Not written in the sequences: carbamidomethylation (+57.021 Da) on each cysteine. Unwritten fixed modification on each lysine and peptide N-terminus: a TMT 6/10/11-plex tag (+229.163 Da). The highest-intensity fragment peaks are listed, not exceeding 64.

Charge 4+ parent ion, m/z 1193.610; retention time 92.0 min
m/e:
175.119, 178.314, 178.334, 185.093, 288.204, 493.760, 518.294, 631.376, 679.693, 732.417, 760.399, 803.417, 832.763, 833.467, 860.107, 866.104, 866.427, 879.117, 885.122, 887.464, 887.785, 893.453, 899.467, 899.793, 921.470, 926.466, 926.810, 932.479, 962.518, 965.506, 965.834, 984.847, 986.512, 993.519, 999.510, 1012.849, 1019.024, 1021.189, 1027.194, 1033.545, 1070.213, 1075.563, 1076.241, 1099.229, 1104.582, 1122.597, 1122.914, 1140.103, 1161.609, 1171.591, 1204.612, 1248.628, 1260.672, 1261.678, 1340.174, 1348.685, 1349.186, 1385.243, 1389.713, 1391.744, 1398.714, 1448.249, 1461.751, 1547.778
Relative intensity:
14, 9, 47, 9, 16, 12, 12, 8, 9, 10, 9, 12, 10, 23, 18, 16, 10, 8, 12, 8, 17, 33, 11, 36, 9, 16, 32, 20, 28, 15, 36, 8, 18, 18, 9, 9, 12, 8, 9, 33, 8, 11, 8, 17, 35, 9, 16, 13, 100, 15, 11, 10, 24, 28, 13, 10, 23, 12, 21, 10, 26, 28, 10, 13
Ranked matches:
1. NREELDKYWSQQIEESTTVVTTQSAEVGAAETTLTELR (90%)
Intensity explained: 48% | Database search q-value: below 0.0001 | Protein: Keratin, type I cytoskeletal 18 (KRT18, P05783) | Species: Homo sapiens | Neutral mass: 4770.411 Da | Stretches of unproven order: N1-D6, K7-T18, T21-Q23, S24-A25, T35-E36
Ions assigned:
ion	m/z
y1+	175.119
y2+	288.204
b6++	493.760
y4+	518.294
y5+	631.376
y6+	732.417
y7+	833.467
b18+++	899.467
b19+++	932.479
y8+	962.518
b20+++	965.506
b20+++ M+1	965.834
b6+	986.512
y9+	1033.545
b23+++	1075.563
y10+	1104.582
y11+	1161.609
y12+	1260.672
y12+ M+1	1261.678
b18-NH3++	1340.174
b18++	1348.685
b18++ M+1	1349.186
y13+	1389.713
y15+	1547.778

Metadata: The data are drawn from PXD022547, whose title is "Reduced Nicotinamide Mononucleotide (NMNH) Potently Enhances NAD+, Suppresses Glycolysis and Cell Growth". Source species: Homo sapiens. Sample conditions: material: cultured cells. Proteins were cut into peptides with trypsin. The mass spectrometer used was Orbitrap Fusion Lumos, with HCD as the fragmentation method.